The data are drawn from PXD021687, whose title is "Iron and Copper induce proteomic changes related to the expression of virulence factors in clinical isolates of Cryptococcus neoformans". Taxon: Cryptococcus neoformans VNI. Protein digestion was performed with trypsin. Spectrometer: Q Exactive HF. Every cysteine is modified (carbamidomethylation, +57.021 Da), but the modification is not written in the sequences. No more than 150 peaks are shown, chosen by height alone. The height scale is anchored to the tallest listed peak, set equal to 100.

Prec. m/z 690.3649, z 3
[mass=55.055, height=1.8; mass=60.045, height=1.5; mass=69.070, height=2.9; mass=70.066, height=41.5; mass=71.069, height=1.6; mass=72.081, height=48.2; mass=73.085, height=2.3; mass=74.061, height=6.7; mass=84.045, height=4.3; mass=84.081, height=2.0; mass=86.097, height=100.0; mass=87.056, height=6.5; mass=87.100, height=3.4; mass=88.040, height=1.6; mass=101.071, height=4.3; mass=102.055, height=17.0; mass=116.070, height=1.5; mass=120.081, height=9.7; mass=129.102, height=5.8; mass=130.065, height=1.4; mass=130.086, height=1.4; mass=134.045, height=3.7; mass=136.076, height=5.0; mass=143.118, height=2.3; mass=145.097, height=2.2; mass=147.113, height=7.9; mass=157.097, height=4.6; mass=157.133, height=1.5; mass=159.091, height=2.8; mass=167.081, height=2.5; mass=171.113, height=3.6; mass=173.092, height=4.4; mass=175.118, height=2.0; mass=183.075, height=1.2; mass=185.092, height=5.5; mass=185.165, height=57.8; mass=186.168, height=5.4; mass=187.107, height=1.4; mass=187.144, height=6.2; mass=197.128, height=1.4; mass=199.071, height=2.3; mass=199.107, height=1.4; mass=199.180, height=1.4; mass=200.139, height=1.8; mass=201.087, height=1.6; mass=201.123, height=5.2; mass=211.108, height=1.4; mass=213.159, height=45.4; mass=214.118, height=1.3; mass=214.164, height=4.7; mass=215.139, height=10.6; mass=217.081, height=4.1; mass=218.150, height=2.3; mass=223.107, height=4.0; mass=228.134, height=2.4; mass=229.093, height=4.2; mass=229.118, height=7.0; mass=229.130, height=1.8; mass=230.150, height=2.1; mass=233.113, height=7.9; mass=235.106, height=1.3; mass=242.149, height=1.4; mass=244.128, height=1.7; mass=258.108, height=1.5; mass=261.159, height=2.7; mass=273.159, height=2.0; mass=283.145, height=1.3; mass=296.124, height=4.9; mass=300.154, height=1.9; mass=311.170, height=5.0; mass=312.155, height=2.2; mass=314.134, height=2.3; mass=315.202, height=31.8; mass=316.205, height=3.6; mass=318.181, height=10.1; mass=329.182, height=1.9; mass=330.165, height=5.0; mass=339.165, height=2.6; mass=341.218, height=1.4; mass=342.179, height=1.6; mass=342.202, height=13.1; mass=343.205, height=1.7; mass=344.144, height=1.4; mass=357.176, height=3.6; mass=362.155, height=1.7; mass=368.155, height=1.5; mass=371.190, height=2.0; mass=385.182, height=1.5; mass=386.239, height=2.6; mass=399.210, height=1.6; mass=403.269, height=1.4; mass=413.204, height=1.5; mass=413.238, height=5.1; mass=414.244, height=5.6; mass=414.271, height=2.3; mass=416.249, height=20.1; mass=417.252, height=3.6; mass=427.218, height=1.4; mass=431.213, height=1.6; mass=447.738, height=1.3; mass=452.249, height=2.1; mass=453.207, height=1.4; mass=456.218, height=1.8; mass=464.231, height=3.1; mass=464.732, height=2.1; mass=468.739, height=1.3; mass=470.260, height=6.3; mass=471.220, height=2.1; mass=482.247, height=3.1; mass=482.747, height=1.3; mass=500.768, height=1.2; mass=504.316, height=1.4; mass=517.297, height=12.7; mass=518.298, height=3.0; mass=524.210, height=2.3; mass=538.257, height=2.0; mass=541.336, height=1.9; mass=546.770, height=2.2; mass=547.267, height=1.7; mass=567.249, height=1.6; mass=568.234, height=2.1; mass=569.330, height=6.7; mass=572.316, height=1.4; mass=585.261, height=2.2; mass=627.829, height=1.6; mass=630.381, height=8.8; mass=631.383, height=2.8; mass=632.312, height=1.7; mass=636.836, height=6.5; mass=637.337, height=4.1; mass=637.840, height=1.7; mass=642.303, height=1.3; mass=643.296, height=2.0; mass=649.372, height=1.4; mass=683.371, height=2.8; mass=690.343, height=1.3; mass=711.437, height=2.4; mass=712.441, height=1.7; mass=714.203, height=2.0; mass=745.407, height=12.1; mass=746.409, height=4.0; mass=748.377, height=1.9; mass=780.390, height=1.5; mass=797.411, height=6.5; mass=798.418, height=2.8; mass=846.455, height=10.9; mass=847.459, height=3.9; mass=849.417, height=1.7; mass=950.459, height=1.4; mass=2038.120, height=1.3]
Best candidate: LVEAGVNNPSEITDITTPAK
Assignment confidence: 0.99
Molecular formula: C89H149N23O33; Theoretical neutral mass: 2068.0688 Da; Error: +2.0 ppm; Matched intensity: 80%; Protein's organism: Cryptococcus neoformans; Residues whose order the peaks leave open: L1-V2, P9-I12
Peaks accounted for:
60.045	immonium S
70.066	immonium P
71.069	immonium P isotope
72.081	immonium V
73.085	immonium V isotope
74.061	y1++
84.045	immonium E-H2O
84.081	immonium K-NH3
86.097	immonium L/I
87.056	immonium N
87.100	immonium L/I isotope
88.040	immonium D
102.055	immonium E
129.102	y1-H2O
130.086	y1-NH3
147.113	y1
157.097	int. GV
167.081	int. PS-H2O
171.113	int. TP-CO
173.092	int. EA-CO
183.075	int. EA-H2O
185.092	int. PS
185.165	a2
186.168	a2 isotope
187.144	int. IT-CO
197.128	int. IT-H2O
199.071	int. SE-H2O
199.107	int. TP
200.139	y2-H2O
201.087	int. EA
201.123	y2-NH3
211.108	int. VE-H2O
213.159	b2
214.118	int. VN
214.164	b2 isotope
215.139	int. IT
217.081	int. SE
218.150	y2
228.134	int. AGV
229.093	int. NN
229.118	int. VE
258.108	int. EAG
296.124	int. PSE-H2O
300.154	int. VEA
312.155	int. SEI-H2O
314.134	int. PSE
315.202	y3
316.205	y3 isotope
330.165	int. SEI
342.179	int. AGVN
342.202	b3
343.205	b3 isotope
357.176	int. VEAG
371.190	int. TTPA
385.182	int. GVNN
413.238	b4
416.249	y4
417.252	y4 isotope
427.218	int. PSEI
431.213	int. SEIT
452.249	b5-H2O
470.260	b5
517.297	y5
518.298	y5 isotope
541.336	a6
569.330	b6
627.829	y12-H2O++
630.381	y6
631.383	y6 isotope
636.836	y12++
637.337	y12++ isotope
637.840	y12++ 2nd isotope
643.296	int. PSEITD
683.371	b7
745.407	y7
746.409	y7 isotope
780.390	b8-NH3
797.411	b8
798.418	b8 isotope
846.455	y8
847.459	y8 isotope